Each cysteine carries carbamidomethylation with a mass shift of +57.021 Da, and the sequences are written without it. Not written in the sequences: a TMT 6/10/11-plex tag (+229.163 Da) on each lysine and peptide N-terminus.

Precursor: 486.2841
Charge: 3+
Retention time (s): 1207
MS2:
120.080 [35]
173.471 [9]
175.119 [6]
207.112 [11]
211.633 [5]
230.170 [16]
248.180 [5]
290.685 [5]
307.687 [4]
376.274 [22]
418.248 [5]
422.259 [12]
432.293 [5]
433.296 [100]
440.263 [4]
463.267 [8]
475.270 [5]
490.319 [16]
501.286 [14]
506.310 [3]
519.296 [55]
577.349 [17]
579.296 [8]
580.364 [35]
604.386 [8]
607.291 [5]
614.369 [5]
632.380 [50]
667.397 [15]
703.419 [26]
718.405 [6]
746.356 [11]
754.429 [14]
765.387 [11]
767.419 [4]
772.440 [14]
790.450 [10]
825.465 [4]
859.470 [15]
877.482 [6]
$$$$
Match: STTIASSFGK
How sure: high, 99%
Runners-up: none found
Formula: C59[13C]8H111N13[15N]2O20 | Precursor error: -2.3 ppm | Backbone bonds with an ion: 8 of 9 | Neutral mass: 1455.830 Da | Order not fixed by the main ion series: S1-T2
What each peak is:
120.08 immonium F
230.17 whole tag
290.69 y3^2
376.27 y1
418.25 b2
433.30 y2
501.29 b3-18
519.30 b3
580.36 y3
604.39 a4
614.37 b4-18
632.38 b4
667.40 y4
703.42 b5
754.43 y5
772.44 b6-18
790.45 b6
825.47 y6
859.47 b7-18
877.48 b7

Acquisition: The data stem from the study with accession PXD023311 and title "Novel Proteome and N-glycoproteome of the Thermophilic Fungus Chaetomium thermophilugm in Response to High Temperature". The sample derives from Thermochaetoides thermophila. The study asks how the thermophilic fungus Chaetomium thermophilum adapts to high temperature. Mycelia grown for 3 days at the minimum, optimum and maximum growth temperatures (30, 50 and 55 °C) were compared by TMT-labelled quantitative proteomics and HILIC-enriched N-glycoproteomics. Recorded for this sample: strain: CGMCC 3.17990; material: mycelium; medium: CCM medium; time: 3 days growth; temperature: 30, 50 and 55 °C mixed in one TMT set; fraction: 3. Peptides were generated by digestion with trypsin. Recorded with HCD fragmentation (instrument: Q Exactive Plus).